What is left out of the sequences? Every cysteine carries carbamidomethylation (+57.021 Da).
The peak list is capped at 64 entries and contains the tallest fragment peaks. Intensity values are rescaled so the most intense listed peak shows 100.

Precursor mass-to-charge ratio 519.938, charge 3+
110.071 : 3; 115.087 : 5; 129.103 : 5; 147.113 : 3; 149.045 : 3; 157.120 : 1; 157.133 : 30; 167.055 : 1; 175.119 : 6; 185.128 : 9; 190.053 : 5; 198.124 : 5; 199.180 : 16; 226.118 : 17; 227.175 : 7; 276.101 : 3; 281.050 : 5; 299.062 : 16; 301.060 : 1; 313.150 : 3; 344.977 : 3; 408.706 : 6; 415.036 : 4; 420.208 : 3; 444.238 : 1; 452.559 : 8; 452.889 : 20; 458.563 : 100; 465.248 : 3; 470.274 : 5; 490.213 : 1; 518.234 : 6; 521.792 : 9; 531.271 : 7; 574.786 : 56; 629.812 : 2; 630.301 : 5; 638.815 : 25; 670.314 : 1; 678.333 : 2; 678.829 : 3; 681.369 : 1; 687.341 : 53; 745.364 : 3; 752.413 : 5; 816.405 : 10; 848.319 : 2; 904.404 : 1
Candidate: AIPQSSSSSSRPPTR (near certain)
Cleavages seen: 7 of 14; Source protein: Serine/threonine-protein kinase PAK 4 (PAK4, O96013); Taxon: Homo sapiens; Measured neutral mass: 1556.792 Da; Residues the ladder does not order: A1-I2, S8-R11, P12-T14
Ion assignments:
y13+++	458.563
y11++	574.786
y13++	687.341
a2	157.133
y12++	638.815
internal PQ	226.118
b2	185.128
y10++	531.271
y1	175.119
y4	470.274
internal PQ-CO	198.124
y12-NH3++	630.301
internal PQS	313.150
y13-NH3++	678.829
y13-H2O++	678.333
y12-H2O++	629.812
y8++	444.238

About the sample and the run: Organism: Homo sapiens. MS/MS fragmentation: HCD.